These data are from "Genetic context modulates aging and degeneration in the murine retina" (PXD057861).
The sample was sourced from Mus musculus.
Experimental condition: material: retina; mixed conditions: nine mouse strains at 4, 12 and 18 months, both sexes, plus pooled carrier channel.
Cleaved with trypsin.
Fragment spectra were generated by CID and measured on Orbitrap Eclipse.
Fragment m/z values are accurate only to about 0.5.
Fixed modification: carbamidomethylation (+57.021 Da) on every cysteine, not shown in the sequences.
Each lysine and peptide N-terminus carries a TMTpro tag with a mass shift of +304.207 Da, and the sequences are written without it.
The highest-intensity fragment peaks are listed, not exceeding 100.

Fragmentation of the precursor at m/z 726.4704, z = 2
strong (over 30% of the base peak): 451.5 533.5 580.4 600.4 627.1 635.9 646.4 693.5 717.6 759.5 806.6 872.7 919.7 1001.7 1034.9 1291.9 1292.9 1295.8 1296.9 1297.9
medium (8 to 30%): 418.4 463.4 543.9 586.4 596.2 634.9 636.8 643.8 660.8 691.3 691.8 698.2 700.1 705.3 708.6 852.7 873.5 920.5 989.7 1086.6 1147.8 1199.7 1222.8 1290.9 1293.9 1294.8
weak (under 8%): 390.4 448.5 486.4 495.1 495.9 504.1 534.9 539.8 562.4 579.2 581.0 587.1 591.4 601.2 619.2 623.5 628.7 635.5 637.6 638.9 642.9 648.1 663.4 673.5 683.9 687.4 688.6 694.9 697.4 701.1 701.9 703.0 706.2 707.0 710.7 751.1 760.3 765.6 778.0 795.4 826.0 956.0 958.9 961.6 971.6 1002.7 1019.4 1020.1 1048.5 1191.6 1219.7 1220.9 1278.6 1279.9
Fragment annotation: 451.5 -> y1 +K; 580.4 -> y2 +E; 693.5 -> y3 +I; 806.6 -> y4 +L; 919.7 -> y5 +I; 1034.9 -> y6 +D; 418.4 -> b1 +I; 533.5 -> b2 +D; 646.4 -> b3 +I; 759.5 -> b4 +L; 872.7 -> b5 +I; 1001.7 -> b6 +E; 562.4 -> y2-H2O; 390.4 -> a1; 717.6 -> precursor-H2O²⁺; 873.5 -> b5 isotope; 920.5 -> y5 isotope; 1002.7 -> b6 isotope
Top candidate: IDILIEK
Match probability: 0.95
Other possibilities: none
Theoretical neutral mass: 1450.9256 Da
Precursor mass error: +0.4 ppm
Share of listed intensity explained: 40%
Bond coverage: 6 of 6
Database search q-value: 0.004
Precursor neutral mass: 1450.926 Da
Termini: one end was not made by the enzyme